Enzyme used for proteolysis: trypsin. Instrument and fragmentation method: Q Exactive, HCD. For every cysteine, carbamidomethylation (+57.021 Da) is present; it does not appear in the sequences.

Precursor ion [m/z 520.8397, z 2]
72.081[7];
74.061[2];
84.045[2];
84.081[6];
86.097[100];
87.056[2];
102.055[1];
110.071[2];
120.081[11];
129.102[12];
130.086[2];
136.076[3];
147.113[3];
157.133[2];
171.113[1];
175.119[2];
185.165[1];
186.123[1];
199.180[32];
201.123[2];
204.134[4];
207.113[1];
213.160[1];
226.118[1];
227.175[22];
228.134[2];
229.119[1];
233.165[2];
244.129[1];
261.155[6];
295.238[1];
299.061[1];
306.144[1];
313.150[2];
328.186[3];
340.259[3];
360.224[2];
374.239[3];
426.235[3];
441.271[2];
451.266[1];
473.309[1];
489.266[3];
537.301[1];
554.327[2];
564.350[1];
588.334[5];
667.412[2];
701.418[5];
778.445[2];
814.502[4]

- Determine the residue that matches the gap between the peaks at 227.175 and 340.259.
  It works out to 113.084, which fits leucine or isoleucine (L/I) (residue mass 113.084).

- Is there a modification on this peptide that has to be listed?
  The answer is no.

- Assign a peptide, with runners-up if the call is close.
  LLILVDLNK
Probability correct: 99%

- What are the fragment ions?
  immonium V 72.081, immonium K-NH3 84.081, immonium L/I 86.097, immonium N 87.056, y1-H2O+ 129.102, y1-NH3+ 130.086, y1+ 147.113, LV-CO internal 185.165, a2+ 199.180, DL-CO internal 201.123, LV internal 213.160, b2+ 227.175, LN internal 228.134, DL internal 229.119, y2-NH3+ 244.129, y2+ 261.155, LVD internal 328.186, b3+ 340.259, y3+ 374.239, ILVD internal 441.271, y4+ 489.266, y5+ 588.334, y6+ 701.418, y7+ 814.502

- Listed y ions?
  y1, y2, y3, y4, y5, y6 and y7.

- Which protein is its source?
  Chemotaxis protein CheW (cheW, B6EJB3), residues 143 to 151.